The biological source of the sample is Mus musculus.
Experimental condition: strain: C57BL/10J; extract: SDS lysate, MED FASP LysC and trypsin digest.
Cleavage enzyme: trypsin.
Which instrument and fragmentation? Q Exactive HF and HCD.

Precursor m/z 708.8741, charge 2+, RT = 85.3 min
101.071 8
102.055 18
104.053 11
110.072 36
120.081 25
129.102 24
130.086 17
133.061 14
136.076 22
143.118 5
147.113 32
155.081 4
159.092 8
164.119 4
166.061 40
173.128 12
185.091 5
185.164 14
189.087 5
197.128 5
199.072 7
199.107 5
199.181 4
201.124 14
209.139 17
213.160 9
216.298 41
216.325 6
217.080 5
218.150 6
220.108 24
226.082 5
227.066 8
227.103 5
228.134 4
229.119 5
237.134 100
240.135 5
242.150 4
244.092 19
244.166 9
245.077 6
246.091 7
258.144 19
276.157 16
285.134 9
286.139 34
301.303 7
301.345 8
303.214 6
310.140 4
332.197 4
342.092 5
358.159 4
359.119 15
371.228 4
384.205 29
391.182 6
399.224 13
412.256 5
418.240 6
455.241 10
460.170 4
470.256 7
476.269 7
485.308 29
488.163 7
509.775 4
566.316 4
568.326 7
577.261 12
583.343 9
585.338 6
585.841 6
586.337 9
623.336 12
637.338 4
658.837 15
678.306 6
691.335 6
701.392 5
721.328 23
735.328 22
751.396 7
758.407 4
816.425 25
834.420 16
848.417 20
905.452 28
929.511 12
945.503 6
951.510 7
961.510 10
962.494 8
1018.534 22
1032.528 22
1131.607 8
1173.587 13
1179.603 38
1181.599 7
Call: DGLILALGMDDRK
Certainty: 90%
Modified residues: none
Formula: C60H105N17O20S
Theoretical neutral mass: 1415.7442 Da
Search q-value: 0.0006
Protein: Netrin receptor DCC (Dcc, P70211)
Position in protein: 77-89
Precursor neutral mass: 1415.734 Da
Order taken from the database: D1-L3, G8-D10
Marked peaks: 104.05 Imm-M | 129.10 y1-H2O | 130.09 y1-NH3 | 147.11 y1 | 258.14 a3 | 286.14 b3 | 303.21 y2 | 371.23 a4 | 399.22 b4 | 418.24 y3 | 509.78 y9^2+ | 566.32 y10^2+ | 583.34 b6 | 721.33 y6 | 834.42 y7 | 905.45 y8 | 1018.53 y9 | 1131.61 y10
Apparently also in the isolation window: VHFALLGTWDEK (2+, m/z 708.37): 237.13 b2 | 276.16 y2 | 384.21 b3 | 391.18 y3 | 455.24 b4 | 568.33 b5 | 577.26 y4 | 678.31 y5 | 735.33 y6 | 848.42 y7 | 1032.53 y9 | 1179.60 y10